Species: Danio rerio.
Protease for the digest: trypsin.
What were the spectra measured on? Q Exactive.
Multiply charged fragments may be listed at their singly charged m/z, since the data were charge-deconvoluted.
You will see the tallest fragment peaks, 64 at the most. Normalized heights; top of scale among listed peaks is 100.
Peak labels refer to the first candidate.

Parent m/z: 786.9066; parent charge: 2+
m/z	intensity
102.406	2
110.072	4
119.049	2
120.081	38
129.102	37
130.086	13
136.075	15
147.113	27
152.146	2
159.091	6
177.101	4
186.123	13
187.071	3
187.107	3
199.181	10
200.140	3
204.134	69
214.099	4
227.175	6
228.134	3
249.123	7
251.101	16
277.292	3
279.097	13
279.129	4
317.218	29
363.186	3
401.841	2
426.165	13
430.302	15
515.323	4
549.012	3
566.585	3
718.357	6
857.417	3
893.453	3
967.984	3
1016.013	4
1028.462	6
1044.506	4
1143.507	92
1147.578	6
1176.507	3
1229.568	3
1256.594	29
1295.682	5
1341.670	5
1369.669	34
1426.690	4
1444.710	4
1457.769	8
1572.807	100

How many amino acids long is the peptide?
Number of residues: 13.

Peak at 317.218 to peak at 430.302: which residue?
With a residue mass of 113.084, leucine or isoleucine (L/I) matches the gap of 113.084.

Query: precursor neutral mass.
It is 1571.799 Da, since (m/z − 1.00728) × 2 gives that value.

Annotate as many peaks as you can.
147.11 [y1 +K], 204.13 [y2 +G], 317.22 [y3 +L], 430.30 [y4 +I], 1457.77 [y12], 279.10 [b2 +DY], 426.17 [b3 +F], 1143.51 [b9], 1256.59 [b10 +I], 1369.67 [b11 +L], 1426.69 [b12 +G], 129.10 [y1-18], 130.09 [y1-17], 186.12 [y2-18], 187.11 [y2-17], 251.10 [a2], 1572.81 [p], 187.07 [int. DA], 199.18 [int. IL-28], 227.18 [int. IL], 120.08 [F immonium], 136.08 [Y immonium]

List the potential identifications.
DYFLFRDADILGK
Certainty: secure, 99%

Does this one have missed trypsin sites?
Missed after R6; count 1.

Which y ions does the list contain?
y1, y2, y3, y4 and y12.

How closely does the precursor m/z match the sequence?
The m/z should be 786.9065 in theory, so the error is +0.2 ppm.

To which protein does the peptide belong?
10 kDa heat shock protein, mitochondrial (hspe1, Q6IQI7), residues 85 to 97.